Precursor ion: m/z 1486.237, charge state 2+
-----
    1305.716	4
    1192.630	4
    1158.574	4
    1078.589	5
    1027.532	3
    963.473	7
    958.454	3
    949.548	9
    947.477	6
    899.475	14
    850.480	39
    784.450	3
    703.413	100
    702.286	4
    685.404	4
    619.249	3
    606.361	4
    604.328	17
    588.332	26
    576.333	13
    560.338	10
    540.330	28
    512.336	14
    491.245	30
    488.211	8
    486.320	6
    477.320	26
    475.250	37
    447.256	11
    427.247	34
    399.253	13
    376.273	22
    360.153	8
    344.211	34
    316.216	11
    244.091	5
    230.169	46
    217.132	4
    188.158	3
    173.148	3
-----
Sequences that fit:
* (+229.16)-NMIPFDQM(+15.99)TIDDLNEVFPETK(+229.16) [0.75]
* (+229.16)-NM(+15.99)IPFDQMTIDDLNEVFPETK(+229.16) [0.20]
Neutral mass: 2970.459 Da
Identified fragments (top candidate): 230.169 -> tag ion | 244.091 -> DQ internal | 316.216 -> a1 | 344.211 -> b1 | 360.153 -> PFD internal | 376.273 -> y1 | 447.256 -> a2 | 475.250 -> b2 | 477.320 -> y2 | 488.211 -> PFDQ internal | 560.338 -> a3 | 588.332 -> b3 | 606.361 -> y3 | 685.404 -> y4-H2O | 703.413 -> y4 | 850.480 -> y5 | 947.477 -> b6 | 949.548 -> y6 | 1078.589 -> y7 | 1158.574 -> b8-CH4SO | 1192.630 -> y8 | 1305.716 -> y9

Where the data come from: The protein sample was treated with trypsin for digestion. Tandem mass spectra were obtained by HCD.